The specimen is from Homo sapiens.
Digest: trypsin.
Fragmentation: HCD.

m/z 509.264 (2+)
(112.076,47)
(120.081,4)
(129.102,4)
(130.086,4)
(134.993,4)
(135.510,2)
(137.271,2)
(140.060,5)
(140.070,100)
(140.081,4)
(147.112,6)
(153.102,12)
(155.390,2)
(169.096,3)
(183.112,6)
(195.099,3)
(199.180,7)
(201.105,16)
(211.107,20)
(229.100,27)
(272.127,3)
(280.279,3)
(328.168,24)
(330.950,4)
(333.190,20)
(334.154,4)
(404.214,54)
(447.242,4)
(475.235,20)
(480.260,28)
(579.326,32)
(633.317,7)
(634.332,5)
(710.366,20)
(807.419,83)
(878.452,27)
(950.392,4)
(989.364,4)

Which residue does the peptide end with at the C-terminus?
Lysine, i.e. K.

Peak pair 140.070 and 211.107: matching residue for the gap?
Observed difference: 71.037. Matching residue: alanine (A). Residue mass: 71.037.

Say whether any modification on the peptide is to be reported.
Yes, specifically acetylation on the N-terminus.

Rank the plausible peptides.
[Acetyl]-PAPMVFWK - 99%

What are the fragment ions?
147.112: y1, 333.190: y2, 480.260: y3, 579.326: y4, 710.366: y5, 807.419: y6, 404.214: y6^2, 878.452: y7, 140.070: b1, 211.107: b2, 129.102: y1-H2O, 130.086: y1-NH3, 112.076: a1, 183.112: a2, 169.096: int AP, 201.105: int PM-CO, 229.100: int PM, 328.168: int PMV, 334.154: int FW, 475.235: int PMVF, 120.081: immonium F